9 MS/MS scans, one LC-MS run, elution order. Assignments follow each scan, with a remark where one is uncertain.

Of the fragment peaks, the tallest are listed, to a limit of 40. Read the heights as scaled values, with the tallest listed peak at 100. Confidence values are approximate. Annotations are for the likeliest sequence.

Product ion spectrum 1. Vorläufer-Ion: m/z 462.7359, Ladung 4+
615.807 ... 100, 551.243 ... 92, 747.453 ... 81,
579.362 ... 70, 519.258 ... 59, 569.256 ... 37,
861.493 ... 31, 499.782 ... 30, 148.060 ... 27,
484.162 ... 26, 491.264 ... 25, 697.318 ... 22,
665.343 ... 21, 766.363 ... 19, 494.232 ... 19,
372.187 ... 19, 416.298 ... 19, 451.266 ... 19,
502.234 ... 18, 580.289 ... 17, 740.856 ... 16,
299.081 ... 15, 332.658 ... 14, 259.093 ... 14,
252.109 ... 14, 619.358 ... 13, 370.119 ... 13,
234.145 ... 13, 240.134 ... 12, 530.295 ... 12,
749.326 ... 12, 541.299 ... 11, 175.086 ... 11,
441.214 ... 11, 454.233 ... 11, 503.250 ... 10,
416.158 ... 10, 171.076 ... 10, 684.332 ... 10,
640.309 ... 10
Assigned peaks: 240.13 is b2-H2O+, 252.11 is HN internal, 299.08 is C[+58.0055]H internal, 370.12 is AC[+58.0055]H internal, 372.19 is b3+, 416.30 is y3+, 484.16 is AC[+58.0055]HN internal, 491.26 is y8-NH3++, 499.78 is y8++, 502.23 is b4-NH3+, 519.26 is b4+, 551.24 is b9++, 579.36 is y4+, 580.29 is y9++, 615.81 is y10++, 665.34 is y11++, 747.45 is y6+, 861.49 is y7+
Proposed peptide: K[+58.0055]ANFVAC[+58.0055]HNPAYIRK [40%]

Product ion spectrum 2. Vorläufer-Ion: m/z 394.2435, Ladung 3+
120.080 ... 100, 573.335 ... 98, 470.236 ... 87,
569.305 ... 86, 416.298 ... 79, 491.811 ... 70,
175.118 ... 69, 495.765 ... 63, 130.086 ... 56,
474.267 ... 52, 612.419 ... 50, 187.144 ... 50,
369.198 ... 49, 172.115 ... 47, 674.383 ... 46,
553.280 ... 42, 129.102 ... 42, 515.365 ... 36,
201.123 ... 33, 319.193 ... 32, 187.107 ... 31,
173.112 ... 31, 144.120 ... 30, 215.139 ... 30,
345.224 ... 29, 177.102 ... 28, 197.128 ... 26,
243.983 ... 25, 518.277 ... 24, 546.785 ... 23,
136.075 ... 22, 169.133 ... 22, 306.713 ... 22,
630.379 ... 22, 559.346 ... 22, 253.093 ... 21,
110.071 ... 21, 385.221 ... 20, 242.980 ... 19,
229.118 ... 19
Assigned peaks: 175.12 is y1+, 306.71 is y5++, 416.30 is y3+, 470.24 is b4+, 491.81 is y8++, 515.37 is y4+, 569.31 is b5+, 612.42 is y5+
Proposed peptide: (fo)-AVDRVPVLKR [85%]

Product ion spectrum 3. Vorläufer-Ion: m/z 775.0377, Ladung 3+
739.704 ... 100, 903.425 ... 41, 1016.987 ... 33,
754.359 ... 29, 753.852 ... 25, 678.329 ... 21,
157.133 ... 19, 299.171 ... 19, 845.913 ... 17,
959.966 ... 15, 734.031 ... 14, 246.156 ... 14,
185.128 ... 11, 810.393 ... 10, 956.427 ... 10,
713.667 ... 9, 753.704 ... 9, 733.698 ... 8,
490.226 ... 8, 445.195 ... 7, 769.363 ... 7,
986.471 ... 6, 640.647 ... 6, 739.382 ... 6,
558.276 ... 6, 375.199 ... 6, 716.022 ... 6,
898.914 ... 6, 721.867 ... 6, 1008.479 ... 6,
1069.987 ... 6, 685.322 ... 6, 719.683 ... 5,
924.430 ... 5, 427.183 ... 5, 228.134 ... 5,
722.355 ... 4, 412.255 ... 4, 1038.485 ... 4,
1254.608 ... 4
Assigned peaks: 157.13 is a2+, 185.13 is b2+, 246.16 is y2+, 299.17 is b3+, 375.20 is y3+, 412.26 is b4+, 490.23 is y4+, 713.67 is y18+++, 753.70 is prec-CH4SO+++, 769.36 is prec-NH3+++, 898.91 is y15++, 924.43 is y16-CH4SO++, 956.43 is y16++, 1069.99 is y18++
Proposed peptide: ALNLDAIHDTVHEM(ox)AK(cm)DEAR [35%]

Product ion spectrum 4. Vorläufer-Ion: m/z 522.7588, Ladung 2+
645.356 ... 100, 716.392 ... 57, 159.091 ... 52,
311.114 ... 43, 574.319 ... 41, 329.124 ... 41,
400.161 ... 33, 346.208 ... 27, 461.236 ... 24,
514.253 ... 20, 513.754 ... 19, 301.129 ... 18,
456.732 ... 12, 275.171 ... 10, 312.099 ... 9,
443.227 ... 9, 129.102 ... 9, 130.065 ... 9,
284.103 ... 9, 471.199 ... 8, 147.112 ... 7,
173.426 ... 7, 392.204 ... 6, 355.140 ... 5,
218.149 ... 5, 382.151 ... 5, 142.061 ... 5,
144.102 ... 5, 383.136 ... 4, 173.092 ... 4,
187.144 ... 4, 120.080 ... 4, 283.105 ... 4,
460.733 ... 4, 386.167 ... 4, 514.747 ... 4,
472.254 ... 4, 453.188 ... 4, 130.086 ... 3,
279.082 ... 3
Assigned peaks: 129.10 is y1-H2O+, 130.09 is y1-NH3+, 147.11 is y1+, 159.09 is imm(W), 218.15 is y2+, 275.17 is y3+, 301.13 is a2+, 311.11 is b2-H2O+, 312.10 is b2-NH3+, 329.12 is b2+, 346.21 is y4+, 382.15 is b3-H2O+, 383.14 is b3-NH3+, 400.16 is b3+, 443.23 is y5-H2O+, 453.19 is b4-H2O+, 461.24 is y5+, 471.20 is b4+, 513.75 is prec-H2O++, 514.25 is prec-H2O++ 13C, 574.32 is y6+, 645.36 is y7+, 716.39 is y8+
Proposed peptide: (fo)-NWAAIDAGAK [55%]

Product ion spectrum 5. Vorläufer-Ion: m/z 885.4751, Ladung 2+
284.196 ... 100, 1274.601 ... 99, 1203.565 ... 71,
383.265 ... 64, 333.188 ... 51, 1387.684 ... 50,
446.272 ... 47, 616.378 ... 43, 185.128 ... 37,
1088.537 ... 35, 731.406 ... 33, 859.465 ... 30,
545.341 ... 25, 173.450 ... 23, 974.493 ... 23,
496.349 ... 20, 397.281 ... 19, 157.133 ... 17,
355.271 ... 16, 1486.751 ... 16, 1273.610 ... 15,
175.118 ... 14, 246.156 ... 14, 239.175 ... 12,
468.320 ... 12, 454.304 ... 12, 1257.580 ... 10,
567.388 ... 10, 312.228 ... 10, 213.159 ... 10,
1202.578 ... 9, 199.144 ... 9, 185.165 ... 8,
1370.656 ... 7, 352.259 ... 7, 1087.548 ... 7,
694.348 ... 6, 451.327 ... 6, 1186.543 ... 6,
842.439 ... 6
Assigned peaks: 157.13 is a2+, 175.12 is y1+, 185.13 is b2+, 185.17 is LV-CO internal, 199.14 is VV internal, 213.16 is LV internal, 246.16 is y2+, 284.20 is b3+, 312.23 is LVV internal, 333.19 is y3+, 355.27 is a4+, 383.27 is b4+, 446.27 is y4+, 496.35 is b5+, 545.34 is y5+, 567.39 is b6+, 616.38 is y6+, 694.35 is y13++, 731.41 is y7+, 842.44 is y8-NH3+, 859.47 is y8+, 974.49 is y9+, 1088.54 is y10+, 1186.54 is y11-NH3+, 1203.57 is y11+, 1257.58 is y12-NH3+, 1274.60 is y12+, 1370.66 is y13-NH3+, 1387.68 is y13+, 1486.75 is y14+
Proposed peptide: ALVVLADNDQN(deam)AVLSAR [99%]

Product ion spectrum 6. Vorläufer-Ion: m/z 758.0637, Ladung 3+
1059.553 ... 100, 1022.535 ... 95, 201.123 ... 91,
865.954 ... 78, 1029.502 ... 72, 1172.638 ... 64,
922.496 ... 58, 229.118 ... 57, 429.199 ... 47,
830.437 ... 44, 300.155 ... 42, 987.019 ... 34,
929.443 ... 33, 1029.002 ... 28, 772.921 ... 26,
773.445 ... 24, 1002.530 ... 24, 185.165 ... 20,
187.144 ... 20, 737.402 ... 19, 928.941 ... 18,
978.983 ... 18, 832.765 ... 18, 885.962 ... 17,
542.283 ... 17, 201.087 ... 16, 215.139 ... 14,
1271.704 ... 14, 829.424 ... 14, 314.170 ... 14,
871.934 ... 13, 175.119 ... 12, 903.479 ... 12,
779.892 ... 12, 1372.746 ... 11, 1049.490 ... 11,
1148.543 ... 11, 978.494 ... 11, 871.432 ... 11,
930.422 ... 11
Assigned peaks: 175.12 is y1+, 300.16 is VAE internal, 314.17 is AEL internal, 737.40 is y15++, 772.92 is y16++, 830.44 is y17++, 1002.53 is y10+, 1059.55 is y11+, 1172.64 is y12+, 1271.70 is y13+, 1372.75 is y14+
Proposed peptide: (fo)-AVAELTDATTVIGGGDSVNAVKR [20%]; or AVAELT(fo)DATTVIGGGDSVNAVKR [15%]
The peaks do not settle the modification site.

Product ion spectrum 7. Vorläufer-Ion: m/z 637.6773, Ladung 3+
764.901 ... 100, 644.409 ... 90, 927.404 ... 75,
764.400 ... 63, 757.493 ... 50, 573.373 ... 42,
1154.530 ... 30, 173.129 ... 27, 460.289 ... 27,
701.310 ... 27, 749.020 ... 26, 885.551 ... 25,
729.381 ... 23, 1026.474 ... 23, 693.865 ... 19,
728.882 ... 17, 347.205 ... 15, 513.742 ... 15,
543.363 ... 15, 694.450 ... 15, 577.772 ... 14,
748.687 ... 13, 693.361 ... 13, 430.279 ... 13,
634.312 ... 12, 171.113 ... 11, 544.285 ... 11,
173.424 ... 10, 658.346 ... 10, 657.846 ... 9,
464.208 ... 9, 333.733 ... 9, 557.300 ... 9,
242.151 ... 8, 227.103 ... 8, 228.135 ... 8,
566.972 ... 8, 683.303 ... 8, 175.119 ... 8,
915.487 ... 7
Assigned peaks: 175.12 is y1+, 227.10 is PE internal, 228.14 is VQ internal, 242.15 is QI internal, 347.21 is y3+, 460.29 is y4+, 464.21 is b9++, 513.74 is b10++, 573.37 is y5+, 577.77 is b11++, 634.31 is b12++, 644.41 is y6+, 683.30 is b7-H2O+, 701.31 is b7+, 757.49 is y7+, 885.55 is y8+, 927.40 is b9+, 1026.47 is b10+, 1154.53 is b11+
Proposed peptide: K(cm)PGDTGSPEVQIAILTAR [65%]

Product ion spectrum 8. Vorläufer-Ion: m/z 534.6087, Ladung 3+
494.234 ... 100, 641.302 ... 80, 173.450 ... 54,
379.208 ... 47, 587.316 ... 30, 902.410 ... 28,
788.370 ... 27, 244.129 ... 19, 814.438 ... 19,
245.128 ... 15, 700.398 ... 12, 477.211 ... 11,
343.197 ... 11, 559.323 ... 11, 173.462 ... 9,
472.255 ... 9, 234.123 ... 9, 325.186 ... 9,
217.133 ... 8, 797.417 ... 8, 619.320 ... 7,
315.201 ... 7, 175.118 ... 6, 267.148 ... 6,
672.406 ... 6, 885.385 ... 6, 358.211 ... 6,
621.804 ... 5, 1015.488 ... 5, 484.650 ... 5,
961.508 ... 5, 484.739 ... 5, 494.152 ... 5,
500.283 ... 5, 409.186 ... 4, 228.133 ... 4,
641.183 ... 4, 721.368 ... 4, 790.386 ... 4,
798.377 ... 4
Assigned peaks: 175.12 is y1+, 217.13 is PF-CO internal, 228.13 is IN internal, 244.13 is b2+, 245.13 is PF internal, 315.20 is a3+, 325.19 is b3-H2O+, 343.20 is b3+, 358.21 is PFI internal, 379.21 is y3+, 409.19 is NFF internal, 472.26 is b8-H2O++, 477.21 is y4-NH3+, 494.23 is y4+, 559.32 is a5+, 587.32 is b5+, 619.32 is PFINF internal, 621.80 is y10-NH3++, 641.30 is y5+, 672.41 is a6+, 700.40 is b6+, 788.37 is y6+, 797.42 is b7-NH3+, 814.44 is b7+, 885.39 is y7-NH3+, 902.41 is y7+, 961.51 is b8+, 1015.49 is y8+
Proposed peptide: GK(cm)VPFINFFDGFR [75%]

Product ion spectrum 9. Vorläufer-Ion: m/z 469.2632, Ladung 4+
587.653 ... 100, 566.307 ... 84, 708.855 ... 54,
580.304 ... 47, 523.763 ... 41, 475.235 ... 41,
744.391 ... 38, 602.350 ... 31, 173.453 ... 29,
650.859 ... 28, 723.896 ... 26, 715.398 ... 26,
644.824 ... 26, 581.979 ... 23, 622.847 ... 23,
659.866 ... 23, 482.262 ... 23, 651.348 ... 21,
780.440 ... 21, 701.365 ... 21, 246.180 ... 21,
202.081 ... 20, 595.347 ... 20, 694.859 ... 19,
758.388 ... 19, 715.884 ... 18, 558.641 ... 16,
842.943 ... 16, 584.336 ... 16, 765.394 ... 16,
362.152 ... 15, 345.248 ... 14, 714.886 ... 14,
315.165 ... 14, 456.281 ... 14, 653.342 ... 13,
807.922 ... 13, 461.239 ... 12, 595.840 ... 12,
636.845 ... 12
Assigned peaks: none
Proposed peptide: no peptide assigned

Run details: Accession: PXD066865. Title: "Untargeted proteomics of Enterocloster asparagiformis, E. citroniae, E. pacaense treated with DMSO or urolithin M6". Sample details: material: cell lysate; treatment: vehicle (DMSO); time: 4 h. Digestion enzyme: trypsin. Analysis was carried out on Orbitrap Fusion.